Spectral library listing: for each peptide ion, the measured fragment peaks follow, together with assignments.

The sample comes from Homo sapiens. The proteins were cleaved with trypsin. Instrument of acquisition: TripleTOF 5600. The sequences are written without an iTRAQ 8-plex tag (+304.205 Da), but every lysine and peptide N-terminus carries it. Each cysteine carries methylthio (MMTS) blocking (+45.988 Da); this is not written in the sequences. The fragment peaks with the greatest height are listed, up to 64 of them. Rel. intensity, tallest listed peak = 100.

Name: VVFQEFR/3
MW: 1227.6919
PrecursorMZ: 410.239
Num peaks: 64
101.073 2
103.056 7
112.088 4 imm R-NH3
131.050 2
139.088 4
141.097 11
143.103 17
145.106 18
147.110 9
149.118 3
157.106 2
158.094 16 y1-NH3
159.102 4
161.112 2
163.111 2
165.104 10
175.120 24 y1
186.092 3
188.151 3
190.100 12
195.078 3
201.183 3
212.103 4
213.095 3
219.151 9
219.192 3
230.114 2
231.115 6
240.101 6
241.084 2
242.083 3
249.125 4
258.112 3
259.110 5
262.156 2
276.135 10 int. FQ
277.128 2
287.148 2
304.228 11
305.161 11 y2-NH3
305.212 21 tag ion
305.214 18
322.189 40 y2
376.284 17 a1
387.168 2 int. FQE-H2O
388.151 2
403.278 8
404.280 100 b1
405.180 5 int. FQE
416.190 3
434.208 2 y3-NH3
451.230 17 y3
451.317 2
475.352 5 a2
502.343 3
503.342 28 b2
544.255 3
561.279 5 y4-H2O
562.257 13 y4-NH3
579.285 27 y4
691.316 6
709.320 2 y5-NH3
726.353 33 y5
825.429 6 y6
Certainty: 0.99

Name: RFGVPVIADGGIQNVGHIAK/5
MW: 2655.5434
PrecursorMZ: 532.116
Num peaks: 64
110.073 55 imm H
136.079 16
139.091 15
141.099 23
143.112 29
145.103 29
147.110 24
149.118 19
159.099 38
167.093 18
169.135 16
175.122 11
195.092 33
197.129 18
201.186 100
203.186 50
205.192 25
213.090 14
214.119 11
219.197 59
221.196 18
223.160 14
223.203 15
243.109 13
251.151 12
284.124 13
294.156 11 int. VGH
304.175 13
305.213 31 tag ion
323.220 16
376.249 15
381.200 13
382.738 29 b4(2+)
383.233 11
418.290 22
420.248 14
435.732 13
451.318 95 y1
466.807 25
491.239 16
502.264 12
519.246 18
522.353 57 y2
537.342 26 b7(2+)
550.379 17
572.857 13 b8(2+)
577.345 21 y8-NH3(2+)
604.339 15
635.429 24 y3
648.382 14 b3-NH3
678.405 13
687.404 14 b11(2+)
719.473 13
736.472 27 a4
736.484 33
764.470 68 b4
829.529 13 y5
861.536 49 b5
932.602 55 a6
960.595 79 b6
960.599 33
1170.694 12 y8
1259.751 13 b9
1266.681 12
Certainty: 0.99

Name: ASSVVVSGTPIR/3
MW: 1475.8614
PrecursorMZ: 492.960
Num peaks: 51
136.075 65
143.106 34
145.107 25
158.085 72
159.093 25
160.088 47
162.092 31
166.100 22
171.118 16
175.121 34 y1
183.158 22
201.180 31
203.182 19
215.115 16
219.191 22
259.106 16
288.206 16 y2
368.232 46 y3-NH3
374.236 19
375.217 38
376.250 44 b1
385.258 18 y3
392.241 16
445.271 20 b2-H2O
451.328 25
463.287 37 b2
474.256 20
532.301 66 b3-H2O
543.324 48 y5
550.309 53 b3
612.348 26 y6-H2O
630.363 67 y6
631.357 100
637.340 28
638.320 16
649.399 39
650.379 16
712.390 9 y7-NH3
729.420 93 y7
736.386 20
740.376 27
748.450 34 b5
793.447 6
806.423 6
828.478 35 y8
839.465 6
852.487 6
915.506 6
1036.635 3
1177.772 3
1293.727 3
Certainty: 0.99

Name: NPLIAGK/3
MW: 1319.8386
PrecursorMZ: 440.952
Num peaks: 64
129.102 3
130.093 2
136.075 3
139.087 3
141.096 5
143.103 10
145.106 8
147.110 6
149.116 2
157.101 3
158.090 8
159.101 5
160.088 2
161.116 2
162.096 2
163.106 3
175.118 10
183.150 10
200.105 3
201.183 17
203.187 6
205.190 4
211.148 4
219.192 10
221.194 3
223.202 2
229.132 2
288.204 11
304.225 3
305.211 16 tag ion
315.199 2
317.193 3
322.247 3
361.188 2
374.231 4
390.298 2
392.244 2
418.249 4
418.295 14
419.253 100 b1
433.270 2
446.236 2
451.312 7 y1
475.315 12
487.318 7
490.262 2
505.324 4
508.249 2
508.333 13 y2
516.306 13 b2
557.259 2
574.289 3
579.373 10 y3
586.387 2
601.397 3 a3
604.395 5
612.349 2
619.309 3
629.389 13 b3
645.327 3
671.315 6
675.437 3 y4-NH3
692.458 8 y4
716.361 3
Certainty: 0.99

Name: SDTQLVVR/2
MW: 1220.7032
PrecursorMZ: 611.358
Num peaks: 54
141.098 14
143.109 28
145.107 28
147.108 14
158.082 16
160.085 23
161.114 14
162.103 12
163.107 16
175.123 34
201.183 45
204.087 14
205.201 16
212.104 14
219.191 18
230.111 9
257.157 18 y2-NH3
267.002 11
355.075 18
392.242 9 b1
417.267 7
433.263 9
451.303 21
507.276 30 b2
549.287 7
602.368 7
655.349 7
715.443 24 y6
715.493 5
736.377 35 b4
812.454 6 y7-H2O
849.463 25 b5
850.499 5
859.477 7
916.495 16
917.505 100
918.457 12
918.549 12
948.531 17 b6
1003.551 18
1059.654 7
1061.601 5
1075.547 5
1075.621 6
1076.638 2
1077.630 12
1078.658 5
1079.636 20
1194.602 5
1325.717 5
1348.642 2
1413.290 2
1563.992 2
1596.226 2
Certainty: 0.98

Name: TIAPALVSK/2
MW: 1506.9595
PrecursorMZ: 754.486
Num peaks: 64
139.088 2
141.098 7
143.103 7
145.106 9
147.109 6
149.119 2
161.112 2
163.112 2
169.099 2
201.183 21
203.186 6
205.192 4
219.194 13
221.195 4
223.202 2
282.182 6 int. IAP
304.227 2
305.212 7 tag ion
320.171 2
353.241 3
362.228 5
381.250 2 int. PALV
388.248 20
406.259 16 b1
424.289 3
451.320 9 y1
452.282 8
473.335 3
475.318 2
491.348 4 a2
496.292 2
501.335 8 b2-H2O
513.317 2
519.345 17 b2
523.316 4
538.349 12 y2
562.379 2 a3
572.374 4 b3-H2O
590.380 33 b3
594.362 3
614.388 3
637.418 6 y3
665.388 2
750.512 2 y4
758.469 4 b5
821.536 2 y5
843.471 3
871.562 6 b6
914.510 2
918.586 31 y6
970.620 5 b7
985.543 4
989.624 10 y7
1056.582 5
1057.635 2
1102.709 7 y8
1203.634 5
1203.751 29
1289.732 3
1289.813 3
1290.777 2
1364.843 3
1489.954 6
1507.962 100 parent
Certainty: 0.99